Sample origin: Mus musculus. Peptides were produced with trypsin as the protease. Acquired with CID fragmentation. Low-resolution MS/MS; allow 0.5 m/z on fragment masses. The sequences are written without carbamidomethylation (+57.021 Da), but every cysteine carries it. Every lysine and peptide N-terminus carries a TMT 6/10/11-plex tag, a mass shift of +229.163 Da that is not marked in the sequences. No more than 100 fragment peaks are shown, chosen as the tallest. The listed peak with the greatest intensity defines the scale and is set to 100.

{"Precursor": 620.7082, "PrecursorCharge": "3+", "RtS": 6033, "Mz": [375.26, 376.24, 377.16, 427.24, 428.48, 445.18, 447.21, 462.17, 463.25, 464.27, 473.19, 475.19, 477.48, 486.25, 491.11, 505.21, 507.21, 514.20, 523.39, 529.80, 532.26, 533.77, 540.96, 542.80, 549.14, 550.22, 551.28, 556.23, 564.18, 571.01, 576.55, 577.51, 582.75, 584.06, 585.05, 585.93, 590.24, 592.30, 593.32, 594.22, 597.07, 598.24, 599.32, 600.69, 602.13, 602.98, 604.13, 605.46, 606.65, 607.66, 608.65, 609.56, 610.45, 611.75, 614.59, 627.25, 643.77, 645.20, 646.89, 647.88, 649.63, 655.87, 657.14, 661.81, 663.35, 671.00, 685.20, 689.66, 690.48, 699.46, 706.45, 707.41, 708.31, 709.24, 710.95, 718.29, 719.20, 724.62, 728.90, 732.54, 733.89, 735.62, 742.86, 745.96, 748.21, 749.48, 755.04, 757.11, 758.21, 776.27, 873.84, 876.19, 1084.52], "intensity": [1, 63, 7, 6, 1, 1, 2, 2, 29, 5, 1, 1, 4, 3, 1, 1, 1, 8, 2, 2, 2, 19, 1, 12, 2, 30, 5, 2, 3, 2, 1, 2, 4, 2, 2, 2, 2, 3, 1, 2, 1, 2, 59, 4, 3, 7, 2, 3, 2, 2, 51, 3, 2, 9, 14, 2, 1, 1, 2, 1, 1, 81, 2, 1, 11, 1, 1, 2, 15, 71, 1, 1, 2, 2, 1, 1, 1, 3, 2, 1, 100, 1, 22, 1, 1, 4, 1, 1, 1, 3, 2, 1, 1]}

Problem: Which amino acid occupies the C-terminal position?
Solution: Lysine, written K.

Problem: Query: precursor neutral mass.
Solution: By the relation M = (m/z − 1.00728) × 3, M is 1859.103 Da.

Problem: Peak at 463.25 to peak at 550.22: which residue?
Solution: Observed 86.97, residue mass 87.03, matched to serine (S).

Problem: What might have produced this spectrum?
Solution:
1. DSEPVLTLLLSSK - 99%

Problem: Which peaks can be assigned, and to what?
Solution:
- y1+, 376.24
- y2+, 463.25
- y3+, 550.22
- y4+, 663.35
- y5+, 776.27
- y9++, 602.13
- b7++, 486.25
- b8++, 542.80
- b9++, 599.32
- b10++, 655.87
- b11++, 699.46
- b12++, 742.86
- y3-H2O+, 532.26
- b8-H2O++, 533.77
- b10-H2O++, 646.89
- b11-H2O++, 690.48
- b12-H2O++, 733.89
- precursor-H2O+++, 614.59
- y1+ isotope, 377.16
- y2+ isotope, 464.27
- y3+ isotope, 551.28

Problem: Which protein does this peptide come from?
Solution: Semaphorin-4D (Sema4d, O09126), residues 469 to 481.